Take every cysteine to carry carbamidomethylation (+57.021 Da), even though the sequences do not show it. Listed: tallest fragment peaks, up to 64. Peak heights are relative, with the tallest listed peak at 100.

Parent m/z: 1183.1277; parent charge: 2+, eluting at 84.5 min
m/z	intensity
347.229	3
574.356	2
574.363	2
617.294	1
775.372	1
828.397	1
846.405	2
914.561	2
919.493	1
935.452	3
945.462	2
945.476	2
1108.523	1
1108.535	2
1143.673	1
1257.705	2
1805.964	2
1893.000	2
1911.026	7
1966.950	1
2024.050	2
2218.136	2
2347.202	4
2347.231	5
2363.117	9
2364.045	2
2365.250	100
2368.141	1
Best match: IEVMSGASAVYGGGATGGIINIVTK - near certain, 99%
Modifications: none; Chemical formula: C103H173N27O34S; Share of listed intensity explained: 76%; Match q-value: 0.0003; Neutral mass: 2364.241 Da; Order not fixed by the main ion series: I1-V3, A7-S8, G14-T16, G17-I20, N21-I22, V23-K25
Marked peaks: 347.229 is y3 | 574.356 is y5 | 617.294 is b6 | 775.372 is b8 | 828.397 is b9-H2O | 846.405 is b9 | 914.561 is y9 | 945.476 is b10 | 1108.535 is b11 | 1143.673 is y12 | 1257.705 is y14 | 1805.964 is y20 | 1893.000 is y21 | 2024.050 is y22 | 2365.250 is precursor

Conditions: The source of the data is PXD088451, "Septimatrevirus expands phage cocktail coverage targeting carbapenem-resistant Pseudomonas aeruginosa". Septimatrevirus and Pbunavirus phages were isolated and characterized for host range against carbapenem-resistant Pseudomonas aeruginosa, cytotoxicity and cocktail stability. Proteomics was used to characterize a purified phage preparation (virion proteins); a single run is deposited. Proteins were subjected to digestion with trypsin. MS instrument: timsTOF HT.